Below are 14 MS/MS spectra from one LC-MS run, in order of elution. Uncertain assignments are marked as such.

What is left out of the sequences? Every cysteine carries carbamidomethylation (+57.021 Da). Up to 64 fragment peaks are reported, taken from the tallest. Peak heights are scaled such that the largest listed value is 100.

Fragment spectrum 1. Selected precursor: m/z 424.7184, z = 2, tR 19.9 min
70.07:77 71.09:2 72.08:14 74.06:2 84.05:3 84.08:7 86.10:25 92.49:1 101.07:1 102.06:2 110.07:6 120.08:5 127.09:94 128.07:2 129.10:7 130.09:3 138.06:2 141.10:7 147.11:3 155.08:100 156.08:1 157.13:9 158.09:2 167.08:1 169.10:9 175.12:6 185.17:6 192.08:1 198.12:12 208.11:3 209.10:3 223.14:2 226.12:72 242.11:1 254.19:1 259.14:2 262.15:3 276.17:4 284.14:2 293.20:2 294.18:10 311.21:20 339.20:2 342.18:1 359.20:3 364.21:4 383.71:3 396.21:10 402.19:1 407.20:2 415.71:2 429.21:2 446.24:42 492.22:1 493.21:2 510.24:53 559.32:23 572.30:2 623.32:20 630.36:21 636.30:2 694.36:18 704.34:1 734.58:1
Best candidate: GPAISM[Oxidation]TR
Est. probability: 99%
Calculated monoisotopic mass: 847.4222 Da; Mass error: +0.1 ppm; Organism: Sparus aurata; Order taken from the database: S5-M6
Fragment assignments:
  70.07 immonium P
  74.06 immonium T
  86.10 immonium L/I
  127.09 a2
  141.10 int PA-CO
  155.08 b2
  158.09 y1-NH3
  169.10 int PA
  175.12 y1
  198.12 a3
  208.11 b3-H2O
  226.12 b3
  259.14 y2-NH3
  276.17 y2
  311.21 a4
  339.20 b4
  359.20 y3-CH4SO
  364.21 y7-CH4SO²⁺
  396.21 y7²⁺
  415.71 precursor-H2O²⁺
  446.24 y4-CH4SO
  492.22 y4-H2O
  493.21 y4-NH3
  510.24 y4
  559.32 y5-CH4SO
  623.32 y5
  630.36 y6-CH4SO
  694.36 y6

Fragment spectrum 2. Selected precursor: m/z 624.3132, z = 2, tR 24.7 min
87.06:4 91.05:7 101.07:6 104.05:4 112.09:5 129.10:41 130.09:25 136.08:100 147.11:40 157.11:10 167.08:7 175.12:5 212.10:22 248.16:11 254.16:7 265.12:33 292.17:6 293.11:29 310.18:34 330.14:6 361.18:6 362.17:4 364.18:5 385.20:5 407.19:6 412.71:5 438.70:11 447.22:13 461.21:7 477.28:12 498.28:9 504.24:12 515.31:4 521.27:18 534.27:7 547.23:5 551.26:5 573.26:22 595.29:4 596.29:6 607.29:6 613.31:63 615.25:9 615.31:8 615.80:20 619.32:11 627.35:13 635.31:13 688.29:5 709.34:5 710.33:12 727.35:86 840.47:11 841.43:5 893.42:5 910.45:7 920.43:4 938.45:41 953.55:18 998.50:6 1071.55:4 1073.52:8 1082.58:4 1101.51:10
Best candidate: RPMIDNPNYK
Est. probability: 99%
Calculated monoisotopic mass: 1246.6128 Da; Mass error: -0.8 ppm; Organism: Sparus aurata; Order taken from the database: R1-P2
Fragment assignments:
  87.06 immonium N
  104.05 immonium M
  112.09 immonium R-NH3
  129.10 y1-H2O
  130.09 y1-NH3
  136.08 immonium Y
  147.11 y1
  212.10 int NP
  254.16 b2
  292.17 y2-H2O
  310.18 y2
  364.18 b6²⁺
  385.20 b3
  407.19 y3-NH3
  412.71 b7²⁺
  461.21 b8-NH3²⁺
  498.28 b4
  504.24 y4-NH3
  521.27 y4
  551.26 b9²⁺
  595.29 b5-H2O
  596.29 b5-NH3
  613.31 b5
  615.31 precursor-H2O²⁺
  615.80 precursor-NH3²⁺
  635.31 y5
  709.34 b6-H2O
  710.33 b6-NH3
  727.35 b6
  910.45 a8
  920.43 b8-H2O
  938.45 b8
  1073.52 a9
  1101.51 b9

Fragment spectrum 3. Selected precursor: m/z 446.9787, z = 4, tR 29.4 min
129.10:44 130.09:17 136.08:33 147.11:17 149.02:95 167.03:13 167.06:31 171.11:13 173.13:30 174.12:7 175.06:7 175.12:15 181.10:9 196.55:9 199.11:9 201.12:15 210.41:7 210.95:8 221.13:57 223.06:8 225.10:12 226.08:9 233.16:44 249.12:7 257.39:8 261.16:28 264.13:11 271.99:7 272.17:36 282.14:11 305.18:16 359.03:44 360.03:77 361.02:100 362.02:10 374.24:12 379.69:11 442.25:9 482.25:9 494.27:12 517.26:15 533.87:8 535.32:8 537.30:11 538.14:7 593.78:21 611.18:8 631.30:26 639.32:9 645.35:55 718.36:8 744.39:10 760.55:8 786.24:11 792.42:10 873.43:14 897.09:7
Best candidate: SLPTTVPESPHTHEPR
Est. probability: 90%
Calculated monoisotopic mass: 1783.8853 Da; Mass error: +0.2 ppm; Organism: Sparus aurata; Order taken from the database: S1-L2, P3-V6, P7-S9, P10-H11, T12-E14
Fragment assignments:
  173.13 a2
  175.12 y1
  201.12 b2
  272.17 y2
  379.69 y6-H2O²⁺
  593.78 y10²⁺
  639.32 y5
  873.43 y7

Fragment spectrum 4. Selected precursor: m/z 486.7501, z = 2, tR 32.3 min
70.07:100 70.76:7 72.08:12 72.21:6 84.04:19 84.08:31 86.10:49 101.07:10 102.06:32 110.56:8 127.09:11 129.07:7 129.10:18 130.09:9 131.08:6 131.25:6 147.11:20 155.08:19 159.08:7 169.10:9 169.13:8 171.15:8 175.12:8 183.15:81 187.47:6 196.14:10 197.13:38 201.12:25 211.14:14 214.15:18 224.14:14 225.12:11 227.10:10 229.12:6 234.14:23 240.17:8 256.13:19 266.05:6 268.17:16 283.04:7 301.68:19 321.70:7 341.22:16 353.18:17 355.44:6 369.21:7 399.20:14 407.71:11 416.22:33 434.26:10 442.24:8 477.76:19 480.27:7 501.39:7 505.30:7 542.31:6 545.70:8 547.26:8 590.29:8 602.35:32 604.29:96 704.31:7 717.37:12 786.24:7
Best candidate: TGPIGMP[Oxidation]GAR
Est. probability: 80%
Competing matches: TGPIGM[Oxidation]PGAR (prob. 20%)
Localization is not certain.
Organism: Sparus aurata
Fragment assignments under the best match:
  70.07 immonium P
  86.10 immonium L/I
  131.08 a2
  159.08 b2
  175.12 y1
  256.13 b3
  268.17 int GPI
  341.22 a4
  369.21 b4
  399.20 y4-NH3
  407.71 y8²⁺
  416.22 y4
  547.26 y5
  604.29 y6
  717.37 y7

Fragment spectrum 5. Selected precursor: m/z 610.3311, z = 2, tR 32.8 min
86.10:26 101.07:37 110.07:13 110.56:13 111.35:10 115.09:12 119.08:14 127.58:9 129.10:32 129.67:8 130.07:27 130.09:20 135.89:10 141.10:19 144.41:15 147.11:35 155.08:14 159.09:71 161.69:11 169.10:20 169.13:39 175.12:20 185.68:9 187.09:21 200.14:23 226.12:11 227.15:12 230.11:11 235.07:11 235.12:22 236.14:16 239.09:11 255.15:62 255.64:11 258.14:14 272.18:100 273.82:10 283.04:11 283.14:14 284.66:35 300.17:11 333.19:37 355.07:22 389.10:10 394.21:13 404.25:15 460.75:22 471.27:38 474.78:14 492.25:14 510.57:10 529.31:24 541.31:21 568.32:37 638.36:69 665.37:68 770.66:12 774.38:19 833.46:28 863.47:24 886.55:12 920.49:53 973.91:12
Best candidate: WLGPQPHSAVK
Est. probability: 99%
Calculated monoisotopic mass: 1218.6509 Da; Mass error: -2.7 ppm; Organism: Sparus aurata; Order taken from the database: W1-L2, P4-Q5, S8-V10
Fragment assignments:
  86.10 immonium L/I
  101.07 immonium Q
  110.07 immonium H
  129.10 y1-H2O
  130.09 y1-NH3
  147.11 y1
  159.09 immonium W
  258.14 int SAV
  272.18 a2
  283.14 int GPQ
  300.17 b2
  404.25 y4
  460.75 y9²⁺
  492.25 int PHSAV
  541.31 y5
  638.36 y6
  863.47 y8
  920.49 y9

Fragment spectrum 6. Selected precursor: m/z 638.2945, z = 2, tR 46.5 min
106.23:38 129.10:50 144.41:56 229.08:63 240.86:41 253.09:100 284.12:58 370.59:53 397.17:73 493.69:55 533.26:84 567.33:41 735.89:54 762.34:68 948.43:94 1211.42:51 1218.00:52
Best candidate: [Acetyl]-ADVSVNDSAAER
Est. probability: 90%
Calculated monoisotopic mass: 1274.5739 Da; Mass error: +0.4 ppm; Organism: Sparus aurata; Order taken from the database: A1-D2, S4-V5, N6-D7, S8-R12
Fragment assignments:
  229.08 b2
  397.17 b4-H2O
  533.26 y5
  762.34 y7
  948.43 y9

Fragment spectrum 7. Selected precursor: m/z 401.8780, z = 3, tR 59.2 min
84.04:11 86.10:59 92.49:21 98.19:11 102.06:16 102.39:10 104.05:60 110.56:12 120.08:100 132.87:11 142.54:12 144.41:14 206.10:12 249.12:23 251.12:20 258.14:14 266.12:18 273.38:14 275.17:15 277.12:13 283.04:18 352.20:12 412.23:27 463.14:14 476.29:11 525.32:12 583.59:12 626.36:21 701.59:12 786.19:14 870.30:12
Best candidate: MFEGLTLHQK
Est. probability: 90%
Calculated monoisotopic mass: 1202.6118 Da; Mass error: +0.3 ppm; Organism: Sparus aurata; Order taken from the database: M1-L5, Q9-K10
Fragment assignments:
  84.04 immonium E-H2O
  86.10 immonium L/I
  102.06 immonium E
  104.05 immonium M
  120.08 immonium F
  249.12 int FE-CO
  251.12 a2
  258.14 y2-NH3
  266.12 int HQ
  275.17 y2
  277.12 int FE
  352.20 int TLH
  412.23 y3
  525.32 y4
  626.36 y5

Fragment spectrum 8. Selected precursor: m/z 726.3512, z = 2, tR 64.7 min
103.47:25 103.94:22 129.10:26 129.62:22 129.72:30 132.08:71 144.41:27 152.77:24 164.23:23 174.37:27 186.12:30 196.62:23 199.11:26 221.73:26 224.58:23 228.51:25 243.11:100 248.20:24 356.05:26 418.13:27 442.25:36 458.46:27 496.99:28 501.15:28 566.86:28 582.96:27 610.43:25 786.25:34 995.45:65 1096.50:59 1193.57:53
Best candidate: NQITGGVQFDNMK
Est. probability: 90%
Calculated monoisotopic mass: 1450.6875 Da; Mass error: +0.3 ppm; Organism: Sparus aurata; Order taken from the database: N1-Q2, G5-K13
Fragment assignments:
  129.10 y1-H2O
  243.11 b2
  995.45 y9
  1096.50 y10

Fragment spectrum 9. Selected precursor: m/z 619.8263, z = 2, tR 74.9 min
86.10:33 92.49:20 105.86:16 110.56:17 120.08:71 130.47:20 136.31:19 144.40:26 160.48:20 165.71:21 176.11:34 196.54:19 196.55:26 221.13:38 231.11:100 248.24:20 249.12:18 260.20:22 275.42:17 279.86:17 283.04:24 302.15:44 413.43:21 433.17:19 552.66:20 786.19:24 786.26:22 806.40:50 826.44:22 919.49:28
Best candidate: FTAIAVTCDIK
Est. probability: 90%
Calculated monoisotopic mass: 1237.6377 Da; Mass error: +0.3 ppm; Organism: Sparus aurata; Order taken from the database: F1-T2, A5-D9, I10-K11
Fragment assignments:
  86.10 immonium L/I
  120.08 immonium F
  221.13 a2
  231.11 b2-H2O
  249.12 b2
  260.20 y2
  302.15 b3-H2O
  806.40 y7
  919.49 y8

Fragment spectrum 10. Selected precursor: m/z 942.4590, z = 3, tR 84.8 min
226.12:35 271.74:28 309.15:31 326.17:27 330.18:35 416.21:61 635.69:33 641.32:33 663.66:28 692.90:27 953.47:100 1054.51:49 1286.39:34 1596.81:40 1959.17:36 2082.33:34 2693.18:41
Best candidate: VTELSQLTANQEMPQTTPGSAPQPGDK
Est. probability: 60%
Competing matches: none of these (prob. 40%)
Fragment assignments:
  416.21 y4
  641.32 y6
  953.47 y10
  1054.51 y11

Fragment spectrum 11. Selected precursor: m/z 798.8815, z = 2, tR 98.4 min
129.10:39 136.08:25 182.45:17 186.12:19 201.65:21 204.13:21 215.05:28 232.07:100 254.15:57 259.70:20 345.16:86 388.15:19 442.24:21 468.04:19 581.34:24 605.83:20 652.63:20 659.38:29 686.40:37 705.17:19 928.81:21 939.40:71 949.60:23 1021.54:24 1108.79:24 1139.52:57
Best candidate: ACLISLGYDVENDK
Est. probability: 90%
Calculated monoisotopic mass: 1595.7501 Da; Mass error: -1.0 ppm; Organism: Sparus aurata; Order taken from the database: A1-C2, S5-L6, G7-K14
Fragment assignments:
  129.10 y1-H2O
  136.08 immonium Y
  232.07 b2
  345.16 b3
  939.40 y8
  1139.52 y10

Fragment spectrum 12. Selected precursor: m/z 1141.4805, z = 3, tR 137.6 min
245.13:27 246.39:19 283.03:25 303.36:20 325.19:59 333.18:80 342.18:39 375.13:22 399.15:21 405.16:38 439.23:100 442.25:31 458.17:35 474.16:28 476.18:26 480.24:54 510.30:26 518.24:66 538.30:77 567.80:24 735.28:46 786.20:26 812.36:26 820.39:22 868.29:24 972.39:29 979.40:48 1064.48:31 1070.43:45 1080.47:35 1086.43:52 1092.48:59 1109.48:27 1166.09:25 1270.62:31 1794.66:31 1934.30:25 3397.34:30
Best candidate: TGAMDVCPFIPVQNVSMDDCVNCANM[Oxidation]FGEK
Est. probability: 90%
Calculated monoisotopic mass: 3421.4216 Da; Mass error: -0.6 ppm; Organism: Sparus aurata; Order taken from the database: T1-D5, V6-C7, P8-F9, P11-V21, A24-M26, G28-K30
Fragment assignments:
  325.19 int PVQ
  333.18 y3
  342.18 int VQN
  375.13 int DVC
  405.16 int CPF
  439.23 int PVQN
  458.17 b5-H2O
  476.18 b5
  480.24 y4
  518.24 int CPFI
  538.30 int PVQNV
  735.28 b7
  812.36 y7
  972.39 y8
  979.40 b9
  1086.43 y9
  1092.48 b10

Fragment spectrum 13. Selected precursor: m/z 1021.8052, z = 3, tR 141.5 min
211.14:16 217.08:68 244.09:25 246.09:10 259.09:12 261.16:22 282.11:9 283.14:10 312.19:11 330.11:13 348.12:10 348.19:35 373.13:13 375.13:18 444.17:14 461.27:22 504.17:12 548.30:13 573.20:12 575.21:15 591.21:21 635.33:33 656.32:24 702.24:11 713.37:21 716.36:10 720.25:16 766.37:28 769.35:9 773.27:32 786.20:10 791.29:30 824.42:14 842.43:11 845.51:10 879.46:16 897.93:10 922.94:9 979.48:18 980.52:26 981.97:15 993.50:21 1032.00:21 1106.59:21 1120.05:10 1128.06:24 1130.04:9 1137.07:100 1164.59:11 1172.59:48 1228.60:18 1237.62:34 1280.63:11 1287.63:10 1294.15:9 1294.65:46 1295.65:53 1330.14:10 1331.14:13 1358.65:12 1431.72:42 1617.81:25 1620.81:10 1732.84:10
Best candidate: TDMGGEEAPLTTQDSVHGMLNLMSSLSNK
Est. probability: 99%
Calculated monoisotopic mass: 3062.3995 Da; Mass error: -1.9 ppm; Organism: Sparus aurata; Order taken from the database: T1-D2, G5-E6, P9-L10, T11-Q13, S15-V16, N28-K29
Fragment assignments:
  211.14 int PL
  217.08 b2
  244.09 int QD
  246.09 int MGG
  259.09 int EE
  261.16 y2
  312.19 int PLT
  330.11 b3-H2O
  348.12 b3
  348.19 y3
  373.13 int GGEE
  375.13 int MGGE
  461.27 y4
  548.30 y5
  573.20 b6-H2O
  591.21 b6
  635.33 y6
  656.32 int PLTTQD
  702.24 b7-H2O
  716.36 y13²⁺
  720.25 b7
  766.37 y7
  773.27 b8-H2O
  791.29 b8
  879.46 y8
  993.50 y9
  1032.00 y19²⁺
  1106.59 y10
  1128.06 y21-H2O²⁺
  1137.07 y21²⁺
  1172.59 y22²⁺
  1228.60 y23-NH3²⁺
  1237.62 y11
  1294.65 y12
  1295.65 y12 M+1
  1330.14 y25²⁺
  1358.65 y26²⁺
  1431.72 y13
  1617.81 y15
  1732.84 y16

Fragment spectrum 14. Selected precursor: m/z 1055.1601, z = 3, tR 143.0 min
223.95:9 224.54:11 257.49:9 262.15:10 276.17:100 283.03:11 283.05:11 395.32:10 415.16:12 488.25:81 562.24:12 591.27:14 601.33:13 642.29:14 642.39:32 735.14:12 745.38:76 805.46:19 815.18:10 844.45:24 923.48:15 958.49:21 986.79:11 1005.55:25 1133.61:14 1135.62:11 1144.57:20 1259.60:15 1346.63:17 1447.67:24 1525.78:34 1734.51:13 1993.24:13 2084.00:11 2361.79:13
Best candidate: MATEAGVVDNWVIDSGATSDWNVGSLPDTR
Est. probability: 90%
Calculated monoisotopic mass: 3162.4564 Da; Mass error: +0.7 ppm; Organism: Sparus aurata; Order taken from the database: M1-A17, G24-S25, P27-D28, T29-R30
Fragment assignments:
  276.17 y2
  415.16 b4-H2O
  488.25 y4
  601.33 y5
  642.29 b7-H2O
  745.38 y7
  844.45 y8
  958.49 y9
  1144.57 y10
  1259.60 y11
  1346.63 y12
  1447.67 y13

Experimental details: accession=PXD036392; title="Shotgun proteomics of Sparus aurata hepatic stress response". Source organism: Sparus aurata. Label-free shotgun proteomics of gilthead seabream liver to characterise the hepatic stress response. Three separate trials (overcrowding, repeated net handling with air exposure, and hypoxia) each compared a control group with a challenged group in triplicate tanks, with two fish sampled per tank. Conditions of this sample: material: liver; trial: net handling; time: 45 days. Digestion: trypsin. Instrument = Q Exactive.